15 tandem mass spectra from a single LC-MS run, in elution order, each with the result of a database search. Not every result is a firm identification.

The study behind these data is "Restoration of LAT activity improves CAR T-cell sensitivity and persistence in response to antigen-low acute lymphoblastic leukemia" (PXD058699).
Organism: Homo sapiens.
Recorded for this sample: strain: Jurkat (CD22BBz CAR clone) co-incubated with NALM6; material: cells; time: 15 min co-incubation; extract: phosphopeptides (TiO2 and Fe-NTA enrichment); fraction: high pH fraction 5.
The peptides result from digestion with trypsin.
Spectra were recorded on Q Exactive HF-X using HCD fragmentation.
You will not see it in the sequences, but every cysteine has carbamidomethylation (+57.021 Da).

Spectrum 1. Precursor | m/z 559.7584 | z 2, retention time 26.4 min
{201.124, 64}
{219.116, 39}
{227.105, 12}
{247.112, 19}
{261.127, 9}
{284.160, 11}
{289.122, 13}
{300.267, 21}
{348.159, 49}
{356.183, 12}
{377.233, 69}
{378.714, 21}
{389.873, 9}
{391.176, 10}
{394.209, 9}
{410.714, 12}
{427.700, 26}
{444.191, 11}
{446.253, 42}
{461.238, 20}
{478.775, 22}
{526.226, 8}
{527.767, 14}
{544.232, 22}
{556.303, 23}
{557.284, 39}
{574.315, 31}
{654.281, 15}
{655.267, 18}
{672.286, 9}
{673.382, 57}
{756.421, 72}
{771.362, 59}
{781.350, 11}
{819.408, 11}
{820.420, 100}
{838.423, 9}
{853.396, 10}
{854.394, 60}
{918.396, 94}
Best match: none found

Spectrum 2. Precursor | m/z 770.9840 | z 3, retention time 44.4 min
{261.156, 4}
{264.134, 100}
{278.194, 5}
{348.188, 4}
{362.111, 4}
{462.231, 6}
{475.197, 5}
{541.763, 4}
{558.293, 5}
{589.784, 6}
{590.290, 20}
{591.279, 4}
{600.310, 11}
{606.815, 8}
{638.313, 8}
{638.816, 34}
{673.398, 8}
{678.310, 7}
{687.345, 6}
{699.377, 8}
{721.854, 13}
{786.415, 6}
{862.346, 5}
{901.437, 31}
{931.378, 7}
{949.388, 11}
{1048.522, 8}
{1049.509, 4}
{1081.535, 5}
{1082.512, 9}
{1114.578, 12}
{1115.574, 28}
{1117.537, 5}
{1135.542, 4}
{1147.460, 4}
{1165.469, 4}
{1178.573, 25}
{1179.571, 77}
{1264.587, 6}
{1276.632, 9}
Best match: LRTDNVSDFSESS[Phospho]DSENSNK
ID confidence: 75%
Other possibilities: LRTDNVSDFSES[Phospho]SDSENSNK 20%
The fragments leave the site open.
Peak identities for the leading candidate: 261.156 [y2], 348.188 [y3], 462.231 [y4], 475.197 [y9-H3PO4²⁺], 591.279 [y5], 600.310 [b5], 678.310 [y6], 699.377 [b6], 786.415 [b7], 862.346 [y8-H3PO4], 901.437 [b8], 949.388 [y9-H3PO4], 1048.522 [b9], 1117.537 [b10-H2O], 1135.542 [b10], 1165.469 [y11-H3PO4], 1264.587 [b11]

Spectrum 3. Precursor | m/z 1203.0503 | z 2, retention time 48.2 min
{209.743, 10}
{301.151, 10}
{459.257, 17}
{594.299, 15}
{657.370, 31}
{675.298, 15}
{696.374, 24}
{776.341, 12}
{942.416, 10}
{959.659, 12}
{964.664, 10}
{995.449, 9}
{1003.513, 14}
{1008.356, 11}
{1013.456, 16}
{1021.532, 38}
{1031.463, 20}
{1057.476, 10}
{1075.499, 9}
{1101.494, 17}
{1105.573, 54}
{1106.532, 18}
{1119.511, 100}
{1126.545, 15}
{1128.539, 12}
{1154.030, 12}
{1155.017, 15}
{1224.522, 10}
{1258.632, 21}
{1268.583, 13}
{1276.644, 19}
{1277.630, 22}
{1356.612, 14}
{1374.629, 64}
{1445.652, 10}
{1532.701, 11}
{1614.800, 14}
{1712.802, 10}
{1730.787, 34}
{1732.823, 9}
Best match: AQTSTDAPTSAPSAPPSTPT[Phospho]PSAGK
ID confidence: 50%
Other possibilities: AQTSTDAPTSAPSAPPST[Phospho]PTPSAGK 25%; AQTSTDAPTSAPSAPPS[Phospho]TPTPSAGK 10%
The fragments leave the site open.
Peak identities for the leading candidate: 301.151 [b3], 459.257 [y5], 675.298 [b7], 942.416 [b10-H2O], 1013.456 [b11-H2O], 1021.532 [y11-H3PO4], 1031.463 [b11], 1101.494 [y11-H2O], 1119.511 [y11], 1268.583 [b14-H2O], 1276.644 [y14-H3PO4], 1356.612 [y14-H2O], 1374.629 [y14], 1445.652 [y15], 1532.701 [y16], 1712.802 [y18-H2O], 1730.787 [y18]

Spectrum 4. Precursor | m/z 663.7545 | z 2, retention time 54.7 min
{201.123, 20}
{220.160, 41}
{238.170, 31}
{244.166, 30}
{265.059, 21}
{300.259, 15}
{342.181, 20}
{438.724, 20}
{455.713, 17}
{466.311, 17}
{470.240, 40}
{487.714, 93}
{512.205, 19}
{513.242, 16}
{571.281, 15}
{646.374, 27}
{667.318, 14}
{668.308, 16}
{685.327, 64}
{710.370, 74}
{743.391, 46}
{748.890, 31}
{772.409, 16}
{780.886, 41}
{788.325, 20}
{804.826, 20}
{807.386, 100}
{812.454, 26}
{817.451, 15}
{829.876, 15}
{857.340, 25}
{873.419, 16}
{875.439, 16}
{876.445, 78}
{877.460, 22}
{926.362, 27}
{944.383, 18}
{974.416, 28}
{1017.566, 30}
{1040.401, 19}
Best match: GLNSS[Phospho]FETS[Phospho]PK
ID confidence: 55%
Other possibilities: GLNS[Phospho]SFETS[Phospho]PK 15%; GLNSS[Phospho]FET[Phospho]SPK 10%
The fragments leave the site open.
Peak identities for the leading candidate: 244.166 [y2], 512.205 [y4], 788.325 [y6], 857.340 [y7-H3PO4], 944.383 [y8-H3PO4]

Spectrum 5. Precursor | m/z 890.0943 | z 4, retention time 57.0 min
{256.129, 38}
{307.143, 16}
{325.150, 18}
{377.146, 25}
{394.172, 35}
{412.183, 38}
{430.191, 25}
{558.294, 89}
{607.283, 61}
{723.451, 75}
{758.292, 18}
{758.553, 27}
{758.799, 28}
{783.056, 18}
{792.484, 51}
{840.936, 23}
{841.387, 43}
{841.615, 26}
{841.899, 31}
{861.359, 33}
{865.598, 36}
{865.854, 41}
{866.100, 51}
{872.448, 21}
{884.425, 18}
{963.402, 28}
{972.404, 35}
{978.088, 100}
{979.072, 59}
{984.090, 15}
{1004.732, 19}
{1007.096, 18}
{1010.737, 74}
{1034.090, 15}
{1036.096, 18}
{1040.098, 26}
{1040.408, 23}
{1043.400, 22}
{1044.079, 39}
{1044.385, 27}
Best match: GPTSS[Phospho]PCEEEGDEGEEDRTSDLRDEAS[Phospho]SVTR
ID confidence: 15%
Other possibilities: GPTSS[Phospho]PCEEEGDEGEEDRTSDLRDEASS[Phospho]VTR 15%; GPTS[Phospho]SPCEEEGDEGEEDRTSDLRDEAS[Phospho]SVTR 5%; GPTS[Phospho]SPCEEEGDEGEEDRTSDLRDEASS[Phospho]VTR 5%
The fragments leave the site open.
Peak identities for the leading candidate: 256.129 [b3], 325.150 [b4-H2O], 412.183 [b5-H3PO4], 558.294 [y10-H3PO4²⁺], 607.283 [y10²⁺], 865.598 [precursor-H3PO4⁴⁺], 865.854 [precursor-H3PO4⁴⁺ 13C], 866.100 [precursor-H3PO4⁴⁺ 13C2]

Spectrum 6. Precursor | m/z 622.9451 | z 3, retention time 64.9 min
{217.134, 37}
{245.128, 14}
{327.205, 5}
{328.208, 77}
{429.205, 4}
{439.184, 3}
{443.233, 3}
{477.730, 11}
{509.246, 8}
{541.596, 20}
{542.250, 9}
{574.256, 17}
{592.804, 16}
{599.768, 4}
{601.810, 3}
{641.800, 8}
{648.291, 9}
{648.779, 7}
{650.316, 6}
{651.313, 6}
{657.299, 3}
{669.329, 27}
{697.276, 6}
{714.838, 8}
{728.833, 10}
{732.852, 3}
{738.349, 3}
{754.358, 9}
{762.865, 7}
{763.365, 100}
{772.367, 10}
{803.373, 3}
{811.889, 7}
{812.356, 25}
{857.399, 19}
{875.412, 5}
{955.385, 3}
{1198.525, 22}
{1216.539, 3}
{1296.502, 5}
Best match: DPGGITAGSTDEPPMLT[Phospho]K
ID confidence: 50%
Other possibilities: none
Peak identities: 599.768 [y10²⁺], 651.313 [b8-H2O], 669.329 [b8], 738.349 [b9-H2O], 857.399 [b10], 1198.525 [b13]

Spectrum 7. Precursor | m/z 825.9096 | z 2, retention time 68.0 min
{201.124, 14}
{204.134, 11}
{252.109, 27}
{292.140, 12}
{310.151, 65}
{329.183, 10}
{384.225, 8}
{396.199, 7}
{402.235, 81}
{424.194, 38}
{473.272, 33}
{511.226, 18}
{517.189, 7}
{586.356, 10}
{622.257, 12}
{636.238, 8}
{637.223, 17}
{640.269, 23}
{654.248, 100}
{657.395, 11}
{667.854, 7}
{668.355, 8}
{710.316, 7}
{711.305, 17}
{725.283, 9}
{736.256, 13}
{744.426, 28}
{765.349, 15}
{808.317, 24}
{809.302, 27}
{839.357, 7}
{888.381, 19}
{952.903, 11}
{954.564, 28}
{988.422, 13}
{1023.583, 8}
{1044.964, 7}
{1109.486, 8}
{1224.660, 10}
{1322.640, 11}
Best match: TVQSNS[Phospho]PISALAPTGK
ID confidence: 95%
Other possibilities: none
Peak identities: 201.124 [b2], 204.134 [y2], 329.183 [b3], 384.225 [y4-H2O], 402.235 [y4], 473.272 [y5], 586.356 [y6], 657.395 [y7], 744.426 [y8], 954.564 [y10], 1023.583 [y11-H3PO4], 1224.660 [y13-H3PO4], 1322.640 [y13]

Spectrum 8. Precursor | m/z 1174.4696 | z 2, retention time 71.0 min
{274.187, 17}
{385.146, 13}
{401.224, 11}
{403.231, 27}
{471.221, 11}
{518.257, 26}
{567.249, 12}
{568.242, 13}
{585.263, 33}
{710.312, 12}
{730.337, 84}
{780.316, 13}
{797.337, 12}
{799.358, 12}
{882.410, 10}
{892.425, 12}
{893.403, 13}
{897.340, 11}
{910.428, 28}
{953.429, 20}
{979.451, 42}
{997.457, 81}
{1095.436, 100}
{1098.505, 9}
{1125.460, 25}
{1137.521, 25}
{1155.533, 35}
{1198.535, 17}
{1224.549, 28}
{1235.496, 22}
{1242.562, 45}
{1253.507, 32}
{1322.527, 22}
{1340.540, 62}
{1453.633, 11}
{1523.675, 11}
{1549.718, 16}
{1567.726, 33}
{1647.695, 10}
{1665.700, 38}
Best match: S[Phospho]LSNSNPDISGTPTS[Phospho]PDDEVR
ID confidence: 35%
Other possibilities: SLS[Phospho]NSNPDISGTPTS[Phospho]PDDEVR 35%; SLSNS[Phospho]NPDISGTPTS[Phospho]PDDEVR 25%
The fragments leave the site open.
Peak identities for the leading candidate: 274.187 [y2], 403.231 [y3], 471.221 [b5-H3PO4], 518.257 [y4], 585.263 [b6-H3PO4], 730.337 [y6], 797.337 [b8-H3PO4], 799.358 [y7-H3PO4], 897.340 [y7], 910.428 [b9-H3PO4], 997.457 [b10-H3PO4], 1095.436 [b10], 1098.505 [y10-H3PO4], 1155.533 [b12-H3PO4], 1235.496 [b12-H2O], 1242.562 [y12-H3PO4], 1253.507 [b12], 1322.527 [y12-H2O], 1340.540 [y12], 1453.633 [y13], 1567.726 [y15-H3PO4], 1647.695 [y15-H2O], 1665.700 [y15]

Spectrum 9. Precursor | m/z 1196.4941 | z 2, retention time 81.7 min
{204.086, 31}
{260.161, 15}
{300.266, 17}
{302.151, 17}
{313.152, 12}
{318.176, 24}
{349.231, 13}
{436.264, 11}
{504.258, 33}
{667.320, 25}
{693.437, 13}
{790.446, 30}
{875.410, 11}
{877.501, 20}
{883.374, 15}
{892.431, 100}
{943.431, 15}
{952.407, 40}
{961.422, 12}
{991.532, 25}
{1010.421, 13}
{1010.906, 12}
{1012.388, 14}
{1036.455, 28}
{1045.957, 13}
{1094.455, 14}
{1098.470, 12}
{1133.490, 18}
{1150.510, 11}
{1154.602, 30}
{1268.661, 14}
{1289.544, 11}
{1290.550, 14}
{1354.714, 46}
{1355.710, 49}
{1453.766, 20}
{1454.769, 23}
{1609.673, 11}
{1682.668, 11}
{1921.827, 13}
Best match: GFPAPSQSSTS[Phospho]DEEPGAYWNGK
ID confidence: 30%
Other possibilities: GFPAPSQSS[Phospho]TSDEEPGAYWNGK 25%; GFPAPSQS[Phospho]STSDEEPGAYWNGK 20%; GFPAPSQSST[Phospho]SDEEPGAYWNGK 15%
The fragments leave the site open.
Peak identities for the leading candidate: 302.151 [b3], 313.152 [internal PSQ], 318.176 [y3], 504.258 [y4], 667.320 [y5], 875.410 [y8-NH3], 892.431 [y8], 943.431 [b10-NH3], 961.422 [y18-H3PO4²⁺], 1010.421 [y18²⁺], 1094.455 [y20²⁺], 1133.490 [y10-NH3], 1150.510 [y10], 1609.673 [y15-H3PO4], 1921.827 [y18-H3PO4]

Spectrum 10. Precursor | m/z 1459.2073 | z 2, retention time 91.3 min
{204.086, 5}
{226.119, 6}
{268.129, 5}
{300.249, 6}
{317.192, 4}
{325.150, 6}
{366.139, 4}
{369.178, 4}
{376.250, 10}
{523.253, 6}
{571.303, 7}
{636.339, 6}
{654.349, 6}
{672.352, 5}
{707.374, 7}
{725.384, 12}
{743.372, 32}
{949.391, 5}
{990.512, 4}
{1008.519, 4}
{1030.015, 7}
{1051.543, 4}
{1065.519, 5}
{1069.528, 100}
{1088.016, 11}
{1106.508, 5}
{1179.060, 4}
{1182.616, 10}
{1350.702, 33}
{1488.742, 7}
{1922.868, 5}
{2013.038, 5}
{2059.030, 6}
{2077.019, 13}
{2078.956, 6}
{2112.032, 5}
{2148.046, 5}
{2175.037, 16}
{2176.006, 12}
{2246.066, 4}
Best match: TAPTSTIAPGVVM[Oxidation]ASS[Phospho]PALPTQPAEEAAR
ID confidence: 75%
Other possibilities: TAPTSTIAPGVVM[Oxidation]AS[Phospho]SPALPTQPAEEAAR 10%
The fragments leave the site open.
Peak identities for the leading candidate: 226.119 [internal QP], 317.192 [y3], 654.349 [b7-H2O], 672.352 [b7], 725.384 [b8-H2O], 743.372 [y7], 990.512 [y20-H3PO4²⁺], 1069.528 [y10], 1088.016 [y21²⁺], 1182.616 [y11], 1350.702 [y13], 2077.019 [y21-H3PO4], 2148.046 [y22-H3PO4], 2175.037 [b22], 2246.066 [y22]

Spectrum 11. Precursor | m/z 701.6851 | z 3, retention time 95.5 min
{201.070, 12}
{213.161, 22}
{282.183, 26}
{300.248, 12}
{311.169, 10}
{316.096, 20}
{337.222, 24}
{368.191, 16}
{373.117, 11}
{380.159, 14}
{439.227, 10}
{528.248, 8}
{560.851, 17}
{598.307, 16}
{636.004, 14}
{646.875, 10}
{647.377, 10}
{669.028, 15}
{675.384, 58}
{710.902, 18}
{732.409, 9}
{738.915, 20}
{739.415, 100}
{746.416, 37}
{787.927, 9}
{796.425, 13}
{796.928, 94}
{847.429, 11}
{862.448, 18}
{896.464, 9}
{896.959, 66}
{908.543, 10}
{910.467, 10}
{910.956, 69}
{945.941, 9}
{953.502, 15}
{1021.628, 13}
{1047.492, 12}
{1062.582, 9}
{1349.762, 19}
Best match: IVS[Phospho]MTLDKEYDVAVQAIK
ID confidence: 55%
Other possibilities: none
Peak identities: 213.161 [b2], 282.183 [b3-H3PO4], 380.159 [b3], 669.028 [precursor-H3PO4³⁺], 746.416 [y13²⁺], 787.927 [y14-H2O²⁺], 796.928 [y14²⁺], 862.448 [y15²⁺], 896.959 [y16-H3PO4²⁺], 945.941 [y16²⁺]

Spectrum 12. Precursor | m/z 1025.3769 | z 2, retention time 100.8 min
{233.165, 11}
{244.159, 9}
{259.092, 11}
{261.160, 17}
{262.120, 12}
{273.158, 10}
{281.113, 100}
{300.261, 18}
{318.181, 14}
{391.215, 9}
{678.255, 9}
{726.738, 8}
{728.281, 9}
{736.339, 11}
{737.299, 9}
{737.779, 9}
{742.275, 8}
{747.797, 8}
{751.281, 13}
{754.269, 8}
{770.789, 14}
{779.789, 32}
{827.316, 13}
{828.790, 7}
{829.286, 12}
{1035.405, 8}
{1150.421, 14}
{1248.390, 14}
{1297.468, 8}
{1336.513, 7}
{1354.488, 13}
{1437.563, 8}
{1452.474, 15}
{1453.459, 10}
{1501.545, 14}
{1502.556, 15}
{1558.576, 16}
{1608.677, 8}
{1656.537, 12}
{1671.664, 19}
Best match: not identified

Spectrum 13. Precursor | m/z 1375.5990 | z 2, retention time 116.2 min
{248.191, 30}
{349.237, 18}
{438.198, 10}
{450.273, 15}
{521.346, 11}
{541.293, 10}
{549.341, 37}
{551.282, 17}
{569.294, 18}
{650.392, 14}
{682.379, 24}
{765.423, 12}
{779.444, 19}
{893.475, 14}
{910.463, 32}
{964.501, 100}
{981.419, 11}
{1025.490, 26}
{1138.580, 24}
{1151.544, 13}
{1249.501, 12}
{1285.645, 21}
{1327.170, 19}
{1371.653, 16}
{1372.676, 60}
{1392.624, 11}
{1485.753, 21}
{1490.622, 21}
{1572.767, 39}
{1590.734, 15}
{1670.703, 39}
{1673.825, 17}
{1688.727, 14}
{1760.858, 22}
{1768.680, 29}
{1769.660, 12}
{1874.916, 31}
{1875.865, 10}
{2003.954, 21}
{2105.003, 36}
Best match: S[Phospho]NSSGNLHMAGLTAS[Phospho]PTPPSSSIITY
ID confidence: 25%
Other possibilities: SNSS[Phospho]GNLHMAGLTAS[Phospho]PTPPSSSIITY 15%; SNS[Phospho]SGNLHMAGLTAS[Phospho]PTPPSSSIITY 15%
The fragments leave the site open.
Peak identities for the leading candidate: 569.294 [internal PPSSSI], 964.501 [y9], 981.419 [b10-H3PO4], 1151.544 [b12-H3PO4], 1249.501 [b12], 1490.622 [b15-H3PO4], 1688.727 [b17-H3PO4], 1768.680 [b17-H2O], 1769.660 [b17-NH3]

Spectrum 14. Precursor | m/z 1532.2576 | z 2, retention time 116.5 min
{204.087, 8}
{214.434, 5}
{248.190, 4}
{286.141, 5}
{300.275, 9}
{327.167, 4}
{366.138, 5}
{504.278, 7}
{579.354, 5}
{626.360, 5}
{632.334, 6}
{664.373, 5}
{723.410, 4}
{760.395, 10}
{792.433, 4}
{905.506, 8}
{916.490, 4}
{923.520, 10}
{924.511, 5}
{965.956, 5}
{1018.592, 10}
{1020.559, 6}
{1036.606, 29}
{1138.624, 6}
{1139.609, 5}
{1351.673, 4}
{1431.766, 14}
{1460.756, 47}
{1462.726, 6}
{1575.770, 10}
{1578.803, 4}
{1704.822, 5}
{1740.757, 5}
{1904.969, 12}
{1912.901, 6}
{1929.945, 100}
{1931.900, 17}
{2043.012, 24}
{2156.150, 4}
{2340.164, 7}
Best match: LVSSAVS[Phospho]PSIIPQEDPSQQFLQQSLER
ID confidence: 60%
Other possibilities: LVSS[Phospho]AVSPSIIPQEDPSQQFLQQSLER 15%; LVS[Phospho]SAVSPSIIPQEDPSQQFLQQSLER 10%
The fragments leave the site open.
Peak identities for the leading candidate: 504.278 [y4], 626.360 [b7-H3PO4], 632.334 [y5], 723.410 [b8-H3PO4], 760.395 [y6], 923.520 [b10-H3PO4], 1020.559 [y8], 1036.606 [b11-H3PO4], 1460.756 [y12], 1575.770 [y13], 1704.822 [y14], 1912.901 [y16-NH3], 1929.945 [y16], 2043.012 [y17], 2340.164 [y20]

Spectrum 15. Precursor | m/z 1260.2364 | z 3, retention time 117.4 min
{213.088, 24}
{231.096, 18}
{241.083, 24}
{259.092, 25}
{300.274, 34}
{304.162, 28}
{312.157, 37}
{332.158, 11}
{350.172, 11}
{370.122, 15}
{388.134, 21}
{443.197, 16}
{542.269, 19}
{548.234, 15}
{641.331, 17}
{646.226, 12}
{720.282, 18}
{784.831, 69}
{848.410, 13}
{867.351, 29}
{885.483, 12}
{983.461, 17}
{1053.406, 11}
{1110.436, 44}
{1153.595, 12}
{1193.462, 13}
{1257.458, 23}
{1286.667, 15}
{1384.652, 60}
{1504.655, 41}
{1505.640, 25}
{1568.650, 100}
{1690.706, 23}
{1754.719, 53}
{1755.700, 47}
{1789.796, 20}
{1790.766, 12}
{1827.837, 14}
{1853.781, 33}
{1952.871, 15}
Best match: KS[Phospho]PASTFALSSQVPDVMVVGEPTLM[Oxidation]GGEFGDEDER
ID confidence: 65%
Other possibilities: KSPAS[Phospho]TFALSSQVPDVMVVGEPTLM[Oxidation]GGEFGDEDER 15%; KSPAST[Phospho]FALSSQVPDVMVVGEPTLM[Oxidation]GGEFGDEDER 5%
The fragments leave the site open.
Peak identities for the leading candidate: 213.088 [internal PD], 304.162 [y2], 312.157 [internal VPD], 443.197 [internal PDVM], 542.269 [internal PDVMV], 548.234 [y4], 641.331 [internal PDVMVV], 646.226 [y5-NH3], 720.282 [y6], 784.831 [y14²⁺], 848.410 [b16²⁺], 867.351 [y7], 885.483 [b9-H3PO4], 983.461 [b9], 1053.406 [y9], 1110.436 [y10], 1257.458 [y11], 1286.667 [b13-H3PO4], 1384.652 [b13], 1504.655 [y14-CH4SO], 1568.650 [y14], 1754.719 [y16], 1789.796 [y17-CH4SO], 1853.781 [y17], 1952.871 [y18]